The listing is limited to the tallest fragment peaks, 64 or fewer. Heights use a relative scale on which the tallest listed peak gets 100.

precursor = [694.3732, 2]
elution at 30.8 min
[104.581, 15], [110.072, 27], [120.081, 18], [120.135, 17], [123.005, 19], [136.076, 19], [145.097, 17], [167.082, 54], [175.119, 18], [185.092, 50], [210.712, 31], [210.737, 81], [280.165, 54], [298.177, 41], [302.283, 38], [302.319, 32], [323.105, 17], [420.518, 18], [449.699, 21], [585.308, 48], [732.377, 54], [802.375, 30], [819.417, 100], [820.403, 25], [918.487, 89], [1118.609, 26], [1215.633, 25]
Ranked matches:
* ATPSLVSFGPQQR (prob. 50%)
* ATPSIVSFGPQQR (prob. 50%)
The sequence fits with Ile and with Leu.
Identified fragments, assuming the first:
[104.581, 15] [unassigned], [110.072, 27] [unassigned], [120.081, 18] [imm(F)], [120.135, 17] [unassigned], [123.005, 19] [unassigned], [136.076, 19] [unassigned], [145.097, 17] [a2], [167.082, 54] [internal PS-H2O], [175.119, 18] [y1], [185.092, 50] [internal PS], [210.712, 31] [unassigned], [210.737, 81] [unassigned], [280.165, 54] [internal PSL-H2O], [298.177, 41] [internal PSL], [302.283, 38] [unassigned], [302.319, 32] [unassigned], [323.105, 17] [unassigned], [420.518, 18] [unassigned], [449.699, 21] [unassigned], [585.308, 48] [y5], [732.377, 54] [y6], [802.375, 30] [y7-NH3], [819.417, 100] [y7], [820.403, 25] [unassigned], [918.487, 89] [y8], [1118.609, 26] [y10], [1215.633, 25] [y11]

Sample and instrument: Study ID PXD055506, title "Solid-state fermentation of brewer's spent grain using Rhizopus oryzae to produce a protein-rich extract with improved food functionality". The study's record names Hordeum vulgare and Rhizopus arrhizus. Protein digestion was performed with trypsin. Recorded with HCD fragmentation (instrument: Q Exactive HF).